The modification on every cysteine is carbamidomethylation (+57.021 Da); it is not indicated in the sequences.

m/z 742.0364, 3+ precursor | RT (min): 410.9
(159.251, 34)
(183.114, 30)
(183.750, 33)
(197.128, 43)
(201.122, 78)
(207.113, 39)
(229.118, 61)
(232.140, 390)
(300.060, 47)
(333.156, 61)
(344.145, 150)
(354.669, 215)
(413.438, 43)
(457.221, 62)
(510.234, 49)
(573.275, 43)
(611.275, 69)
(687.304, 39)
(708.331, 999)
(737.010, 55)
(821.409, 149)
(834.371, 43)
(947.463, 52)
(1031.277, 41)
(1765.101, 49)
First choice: FGQWTDVIIDDLLPTYN[Deamidated]GR
Confidence: probable
Mods: deamidation on N17
Chemical formula: C102H150N24O32
Theoretical neutral mass: 2223.0848 Da
Precursor error: +1.2 ppm
Matched intensity: 81%
Backbone bonds with an ion: 8 of 18
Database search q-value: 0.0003
Protein match: Calpain-3 (TRIADDRAFT_63582, B3RJS5)
Observed mass: 2223.087 Da
Annotation:
- y2 +GR, 232.140
- y4 +YN[Deamidated], 510.234
- y5 +T, 611.275
- y6 +P, 708.331
- y6++, 354.669
- y7 +L, 821.409
- b3 +FGQ, 333.156
- b7, 834.371
- b8 +I, 947.463
- internal-ID-CO, 201.122
- internal-ID, 229.118
- internal-IDD, 344.145

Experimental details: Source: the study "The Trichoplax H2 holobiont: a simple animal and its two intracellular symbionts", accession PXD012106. The sample originates from Trichoplax sp. H2. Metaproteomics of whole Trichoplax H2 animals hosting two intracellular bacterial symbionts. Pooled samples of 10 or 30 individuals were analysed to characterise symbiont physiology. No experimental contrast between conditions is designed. Peptides were produced with trypsin as the protease. These are HCD spectra acquired on Q Exactive.